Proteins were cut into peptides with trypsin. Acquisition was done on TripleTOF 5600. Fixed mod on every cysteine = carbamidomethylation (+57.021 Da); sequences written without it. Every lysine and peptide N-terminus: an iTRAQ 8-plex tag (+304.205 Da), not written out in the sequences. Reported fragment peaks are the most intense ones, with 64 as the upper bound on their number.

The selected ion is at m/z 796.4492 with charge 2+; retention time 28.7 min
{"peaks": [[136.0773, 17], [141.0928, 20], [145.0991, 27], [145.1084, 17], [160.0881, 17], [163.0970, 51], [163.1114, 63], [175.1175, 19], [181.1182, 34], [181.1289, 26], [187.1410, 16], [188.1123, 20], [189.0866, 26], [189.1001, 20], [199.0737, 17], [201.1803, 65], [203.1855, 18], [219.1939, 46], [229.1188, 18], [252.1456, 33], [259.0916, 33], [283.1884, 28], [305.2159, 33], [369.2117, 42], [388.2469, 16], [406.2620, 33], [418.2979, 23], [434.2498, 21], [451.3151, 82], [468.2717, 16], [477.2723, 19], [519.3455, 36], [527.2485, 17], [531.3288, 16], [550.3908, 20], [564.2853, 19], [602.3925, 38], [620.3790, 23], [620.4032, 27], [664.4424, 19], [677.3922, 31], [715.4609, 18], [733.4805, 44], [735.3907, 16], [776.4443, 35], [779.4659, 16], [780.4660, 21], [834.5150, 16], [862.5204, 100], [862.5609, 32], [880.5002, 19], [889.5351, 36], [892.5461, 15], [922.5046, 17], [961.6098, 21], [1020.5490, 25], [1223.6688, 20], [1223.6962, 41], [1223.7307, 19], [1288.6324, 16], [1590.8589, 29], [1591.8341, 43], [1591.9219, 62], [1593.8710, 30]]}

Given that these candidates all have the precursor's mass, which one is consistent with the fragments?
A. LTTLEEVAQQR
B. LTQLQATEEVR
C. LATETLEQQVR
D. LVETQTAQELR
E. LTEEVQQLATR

Answer: A
Looking at matched b and y ions, we get 5 for A, 3 for B, 2 for C, 2 for D and 3 for E.

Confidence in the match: very high, 99%
Assignments: 175.1175 (y1+); 418.2979 (b1+); 519.3455 (b2+); 733.4805 (b4+); 862.5204 (b5+); 715.4609 (b4-H2O+); 305.2159 (intact tag)